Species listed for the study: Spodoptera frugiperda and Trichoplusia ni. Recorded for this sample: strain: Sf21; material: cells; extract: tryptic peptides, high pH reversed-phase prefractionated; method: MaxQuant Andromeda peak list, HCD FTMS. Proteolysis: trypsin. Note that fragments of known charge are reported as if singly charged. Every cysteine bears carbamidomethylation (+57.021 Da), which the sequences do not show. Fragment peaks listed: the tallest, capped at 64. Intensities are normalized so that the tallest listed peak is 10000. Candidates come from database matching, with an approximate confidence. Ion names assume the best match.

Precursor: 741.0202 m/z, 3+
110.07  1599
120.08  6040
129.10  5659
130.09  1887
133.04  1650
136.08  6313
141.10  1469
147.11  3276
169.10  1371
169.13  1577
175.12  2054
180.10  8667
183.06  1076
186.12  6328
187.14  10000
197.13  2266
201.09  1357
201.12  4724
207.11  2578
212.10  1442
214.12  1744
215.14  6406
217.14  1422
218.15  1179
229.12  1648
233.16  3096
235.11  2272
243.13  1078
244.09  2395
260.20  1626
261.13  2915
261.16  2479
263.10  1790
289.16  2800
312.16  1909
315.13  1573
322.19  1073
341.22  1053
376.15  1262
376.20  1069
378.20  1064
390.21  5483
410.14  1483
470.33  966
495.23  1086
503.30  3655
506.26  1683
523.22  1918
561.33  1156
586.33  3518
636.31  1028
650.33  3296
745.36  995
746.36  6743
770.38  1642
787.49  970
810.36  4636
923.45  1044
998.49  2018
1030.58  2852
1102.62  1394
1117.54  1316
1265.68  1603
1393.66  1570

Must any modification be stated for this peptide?
Reportable modification: yes; oxidation on M2 and oxidation on M14.

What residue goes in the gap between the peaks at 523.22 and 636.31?
For a gap of 113.09, the match is leucine or isoleucine (L/I), with residue mass 113.08.

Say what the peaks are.
175.12 -> y1 | 289.16 -> y3 | 390.21 -> y4 | 503.30 -> y5 | 650.33 -> y6 | 810.36 -> y7 | 923.45 -> y8 | 261.13 -> b2 | 523.22 -> b4 | 636.31 -> b5 | 586.33 -> y6-CH4SO | 746.36 -> y7-CH4SO | 1117.54 -> y11-CH4SO | 1393.66 -> y13-CH4SO | 197.13 -> b2-CH4SO | 312.16 -> b3-CH4SO | 495.23 -> a4 | 410.14 -> internal M[Oxidation]DF | 120.08 -> imm. F | 133.04 -> imm. C(cam)

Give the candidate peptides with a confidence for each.
1. IM[Oxidation]DFIKFESGNLCM[Oxidation]ITGGR - 99%